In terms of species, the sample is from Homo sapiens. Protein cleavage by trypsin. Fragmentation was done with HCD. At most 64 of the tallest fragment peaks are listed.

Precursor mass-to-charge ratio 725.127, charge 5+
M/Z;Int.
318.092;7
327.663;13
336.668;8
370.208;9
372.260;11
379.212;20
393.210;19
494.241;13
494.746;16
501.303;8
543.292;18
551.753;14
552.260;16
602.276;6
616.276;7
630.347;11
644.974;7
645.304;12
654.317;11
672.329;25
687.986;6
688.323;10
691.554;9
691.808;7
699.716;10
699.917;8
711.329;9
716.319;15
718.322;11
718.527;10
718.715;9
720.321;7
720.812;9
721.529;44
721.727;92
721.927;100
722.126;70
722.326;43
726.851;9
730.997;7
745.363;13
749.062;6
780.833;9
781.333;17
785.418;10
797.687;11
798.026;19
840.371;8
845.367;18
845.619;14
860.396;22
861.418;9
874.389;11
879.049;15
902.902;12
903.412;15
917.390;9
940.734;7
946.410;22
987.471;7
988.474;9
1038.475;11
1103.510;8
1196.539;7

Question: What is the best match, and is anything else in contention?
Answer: EREKEISDDEAEEEKGEKEEEDKDDEEKPK
Posterior probability: 99%

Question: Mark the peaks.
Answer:
int(SDD)	318.09
b5-H2O++	327.66
b5++	336.67
y3	372.26
b6++	393.21
b8++	494.24
y8++	494.75
y4	501.30
b4	543.29
b9++	551.75
y9++	552.26
y15+++	602.28
b10++	616.28
y5	630.35
y16+++	644.97
y16+++ 13C	645.30
b5-H2O	654.32
b5	672.33
y17+++	687.99
y17+++ 13C	688.32
b18+++	711.33
b12++	716.32
precursor-H2O^5	721.53
precursor-NH3^5	721.73
precursor-NH3^5 13C	721.93
precursor-NH3^5 13C2	722.13
precursor-NH3^5 13C3	722.33
y18+++	731.00
y6	745.36
b13++	780.83
b6	785.42
y20+++	797.69
y20+++ 13C	798.03
b21+++	840.37
b14++	845.37
y7	860.40
y14++	874.39
y22+++	879.05
y15++	902.90
y23+++	917.39
y24+++	946.41
b8	987.47
b8 13C	988.47
y9	1103.51

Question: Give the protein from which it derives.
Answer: Heat shock protein HSP 90-beta (HSP90AB1, P08238), residues 220 to 249.

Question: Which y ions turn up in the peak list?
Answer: y3, y4, y5, y6, y7, y8, y9, y14, y15, y16, y17, y18, y20, y22, y23 and y24.

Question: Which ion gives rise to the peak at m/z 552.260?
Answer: mz=552.260; ion=y9++; description=the last 9 residues (DKDDEEKPK), charge 2+